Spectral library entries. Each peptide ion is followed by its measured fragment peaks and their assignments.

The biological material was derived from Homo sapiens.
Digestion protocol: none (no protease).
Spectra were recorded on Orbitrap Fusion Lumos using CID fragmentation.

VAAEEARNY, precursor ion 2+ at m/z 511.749
151.083=40
173.128=17
178.261=100
201.123=6
347.205=21
371.192=6 <b(4)>
411.192=6
411.710=93
421.212=15 <b(8)++>
426.696=27 <y(7)++>
452.225=19 <y(3)>
468.892=16
469.226=15
470.764=12
471.239=17
471.739=19
477.242=22
479.285=7
480.267=19
483.729=14
487.017=6
488.747=11
489.238=53
493.731=14
494.234=27
502.299=6
523.261=29 <y(4)>
574.332=22
588.371=12
592.294=38
652.306=37 <y(5)>
663.326=11
673.825=46
676.336=6
727.371=20 <b(7)>
764.372=6
781.347=26 <y(6)>
822.414=54
841.414=12 <b(8)>
852.384=73 <y(7)>
How sure: very high

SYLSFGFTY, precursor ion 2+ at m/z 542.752
151.081=17
151.088=12
178.259=54
182.081=8 <y(1)>
184.073=12
283.129=9 <y(2)>
364.186=8 <b(3)>
376.263=20
416.145=32
422.216=13
442.244=15
450.394=23
451.220=16 <b(4)>
473.226=18
487.222=16 <y(4)>
497.334=10
505.204=9
507.226=15
507.260=11
512.243=8
516.229=9
519.758=100
520.711=11
524.742=9
525.195=10
525.233=16
525.271=10
525.401=29
527.201=9
598.287=11 <b(5)>
615.300=19
634.286=20 <y(5)>
642.312=14
652.402=9
670.415=26
700.289=13
721.320=17 <y(6)>
802.380=9 <b(7)>
833.471=12
849.399=12
How sure: very high

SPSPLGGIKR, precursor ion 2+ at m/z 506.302
151.088=3
157.097=5 <a(2)>
175.119=7 <y(1)>
178.262=11
185.092=15 <b(2)>
216.097=4
224.103=6
231.097=5
248.160=4
254.113=17 <b(3)-H2O>
272.124=10 <b(3)>
280.165=7
322.216=3 <y(6)++>
370.742=72 <y(7)++>
391.711=5
396.248=6
405.253=34 <y(8)-H2O++>
414.258=100 <y(8)++>
462.225=3
462.785=17 <y(9)++>
473.319=9 <y(4)>
487.755=12
488.741=5
491.294=4
530.341=44 <y(5)>
573.299=3
643.424=12 <y(6)>
658.838=4
709.388=4 <b(8)>
723.311=3
724.313=12
740.477=95 <y(7)>
745.362=4
781.370=13
795.348=6
827.510=26 <y(8)>
829.432=4
837.485=7 <b(9)>
845.374=4
846.381=6
How sure: very high

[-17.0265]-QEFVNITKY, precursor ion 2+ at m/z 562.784
151.079=8
151.086=43
165.055=12
178.257=93
178.267=21
182.081=52 <y(1)>
219.112=17
267.116=18
295.111=13
310.176=19 <y(2)>
382.150=13
395.314=14
411.224=58 <y(3)>
432.179=21
457.207=55
459.221=13 <a(4)>
460.279=15
472.247=24 <b(8)++>
480.714=14
487.219=44 <b(4)>
524.308=26 <y(4)>
528.248=38
544.205=22
544.278=12
545.207=33
545.267=18
577.111=18
596.239=34
601.262=17 <b(5)>
612.084=15
638.348=37 <y(5)>
667.275=48
684.372=7
714.346=100 <b(6)>
797.400=17
815.398=49 <b(7)>
831.440=80
942.397=19
943.491=98 <b(8)>
960.470=33
How sure: very high